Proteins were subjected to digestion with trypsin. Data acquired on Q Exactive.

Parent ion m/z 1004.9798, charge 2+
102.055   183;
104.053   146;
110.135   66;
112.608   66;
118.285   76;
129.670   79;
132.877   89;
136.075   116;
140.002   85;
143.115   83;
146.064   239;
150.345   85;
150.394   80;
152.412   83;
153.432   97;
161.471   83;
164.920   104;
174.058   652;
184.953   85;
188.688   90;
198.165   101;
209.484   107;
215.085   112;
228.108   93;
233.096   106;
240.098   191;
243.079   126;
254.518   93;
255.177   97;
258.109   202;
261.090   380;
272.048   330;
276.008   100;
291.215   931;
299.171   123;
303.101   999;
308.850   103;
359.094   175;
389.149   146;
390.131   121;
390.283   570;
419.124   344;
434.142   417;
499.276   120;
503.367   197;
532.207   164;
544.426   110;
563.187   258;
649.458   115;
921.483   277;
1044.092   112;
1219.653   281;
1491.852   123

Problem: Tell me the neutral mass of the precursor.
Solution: Result 2007.945 Da; calc: (m/z − 1.00728) × 2.

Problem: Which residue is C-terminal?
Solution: Lysine, K.

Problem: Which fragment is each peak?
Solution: 102.055 imm(E), 104.053 imm(M), 146.064 a1, 174.058 b1, 233.096 internal EM-CO, 240.098 internal EQ-H2O, 243.079 internal EM-H2O, 258.109 internal EQ, 261.090 internal EM, 291.215 y1, 299.171 internal NAL, 303.101 b2, 389.149 internal MEQ, 390.131 internal EME, 390.283 y2, 419.124 internal C(cam)EE, 434.142 b3, 503.367 y3, 532.207 internal LC(cam)EE, 563.187 b4, 921.483 y6, 1219.653 y9

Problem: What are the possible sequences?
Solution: (ac)-MEMEQVNALC(cam)EELVK(itraq4) (prob. 99%)

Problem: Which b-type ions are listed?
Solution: b1, b2, b3 and b4.

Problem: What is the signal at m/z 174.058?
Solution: Ion: b1. m/z: 174.058. Corresponds to the first residue (M), charge 1+.